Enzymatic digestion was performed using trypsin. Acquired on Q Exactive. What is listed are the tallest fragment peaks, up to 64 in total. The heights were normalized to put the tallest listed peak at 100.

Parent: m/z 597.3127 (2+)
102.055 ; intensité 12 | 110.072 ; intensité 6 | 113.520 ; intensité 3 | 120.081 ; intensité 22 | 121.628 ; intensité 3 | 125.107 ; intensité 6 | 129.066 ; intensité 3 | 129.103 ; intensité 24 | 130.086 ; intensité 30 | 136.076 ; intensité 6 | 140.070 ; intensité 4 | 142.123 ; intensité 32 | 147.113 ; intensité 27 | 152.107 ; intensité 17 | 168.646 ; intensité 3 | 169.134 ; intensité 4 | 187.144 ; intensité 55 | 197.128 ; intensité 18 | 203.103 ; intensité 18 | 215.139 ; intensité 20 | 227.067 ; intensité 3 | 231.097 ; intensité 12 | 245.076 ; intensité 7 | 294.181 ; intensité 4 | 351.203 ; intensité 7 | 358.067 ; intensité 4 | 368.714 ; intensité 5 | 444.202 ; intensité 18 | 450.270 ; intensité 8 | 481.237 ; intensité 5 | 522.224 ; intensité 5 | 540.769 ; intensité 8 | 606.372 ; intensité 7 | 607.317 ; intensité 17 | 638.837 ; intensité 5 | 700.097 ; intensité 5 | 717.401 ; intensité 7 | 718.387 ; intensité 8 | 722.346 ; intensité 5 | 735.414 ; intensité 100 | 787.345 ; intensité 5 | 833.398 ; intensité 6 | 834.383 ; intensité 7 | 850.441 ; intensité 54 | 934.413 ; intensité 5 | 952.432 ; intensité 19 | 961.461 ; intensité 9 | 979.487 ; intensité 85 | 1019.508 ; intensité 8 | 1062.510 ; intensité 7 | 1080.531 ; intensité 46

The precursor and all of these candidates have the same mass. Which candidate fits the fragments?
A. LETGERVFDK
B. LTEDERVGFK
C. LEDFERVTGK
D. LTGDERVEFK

(B)
Tally of matched b and y ions: 4 for A, 11 for B, 3 for C and 6 for D.

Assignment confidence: 0.99
Explained peaks:
m/z 102.055: imm E
m/z 120.081: imm F
m/z 129.103: y1-H2O+
m/z 130.086: y1-NH3+
m/z 147.113: y1+
m/z 187.144: a2+
m/z 197.128: b2-H2O+
m/z 203.103: internal TE-CO
m/z 215.139: b2+
m/z 227.067: internal ED-H2O
m/z 231.097: internal TE
m/z 245.076: internal ED
m/z 294.181: y2+
m/z 351.203: y3+
m/z 450.270: y4+
m/z 481.237: y8-H2O++
m/z 540.769: y9++
m/z 606.372: y5+
m/z 717.401: y6-H2O+
m/z 718.387: y6-NH3+
m/z 735.414: y6+
m/z 850.441: y7+
m/z 979.487: y8+
m/z 1080.531: y9+